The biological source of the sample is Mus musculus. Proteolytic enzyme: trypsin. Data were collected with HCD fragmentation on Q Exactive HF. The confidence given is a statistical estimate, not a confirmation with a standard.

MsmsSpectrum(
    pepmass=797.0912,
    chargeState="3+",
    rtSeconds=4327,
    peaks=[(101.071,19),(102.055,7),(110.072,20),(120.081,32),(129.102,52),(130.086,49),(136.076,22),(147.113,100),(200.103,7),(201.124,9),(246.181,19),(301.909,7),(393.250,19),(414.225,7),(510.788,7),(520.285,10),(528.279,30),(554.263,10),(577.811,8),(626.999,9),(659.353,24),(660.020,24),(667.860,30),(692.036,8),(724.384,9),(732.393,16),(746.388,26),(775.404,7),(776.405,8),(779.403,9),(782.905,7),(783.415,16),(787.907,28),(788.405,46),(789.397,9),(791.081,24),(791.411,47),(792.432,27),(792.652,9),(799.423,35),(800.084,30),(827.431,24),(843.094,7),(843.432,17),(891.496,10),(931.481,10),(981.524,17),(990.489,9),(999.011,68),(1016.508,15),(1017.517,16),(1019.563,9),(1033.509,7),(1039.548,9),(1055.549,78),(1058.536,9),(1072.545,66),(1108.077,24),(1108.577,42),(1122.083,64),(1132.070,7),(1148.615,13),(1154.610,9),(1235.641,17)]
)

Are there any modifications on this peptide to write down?
No reportable modification.

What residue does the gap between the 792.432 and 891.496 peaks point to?
Gap 99.064: valine (V), residue mass 99.068.

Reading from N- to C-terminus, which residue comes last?
Lysine, i.e. K.

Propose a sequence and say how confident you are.
AQRLQTELDVSEQVQRDFVK
P(correct): 99%

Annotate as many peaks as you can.
y1 147.113 | b9 1055.549 | b17(2+) 999.011 | b18(2+) 1072.545 | b19(2+) 1122.083 | y1-18 129.102 | y1-17 130.086 | p-17(3+) 791.411 | b14(2+) 799.423 | immonium F 120.081 | b9(2+) 528.279 | y11(2+) 667.860 | y6 792.432 | y11-17(2+) 659.353 | p-18(3+) 791.081 | b7 827.431 | y2 246.181 | immonium Q 101.071 | y3 393.250 | y10 1235.641 | y17(2+) 1017.517 | y9 1148.615 | y7 891.496 | y8 1019.563 | b17-17(2+) 990.489 | b10 1154.610 | b10(2+) 577.811 | immonium E 102.055 | y6-17 775.404 | b7(2+) 414.225 | b2 200.103

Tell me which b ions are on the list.
b2, b7, b9, b10, b14, b17, b18 and b19.

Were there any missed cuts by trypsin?
Count: 2. Location: after R3 and R16.

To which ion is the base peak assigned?
It is y1 at m/z 147.113: the last residue (K), charge 1+.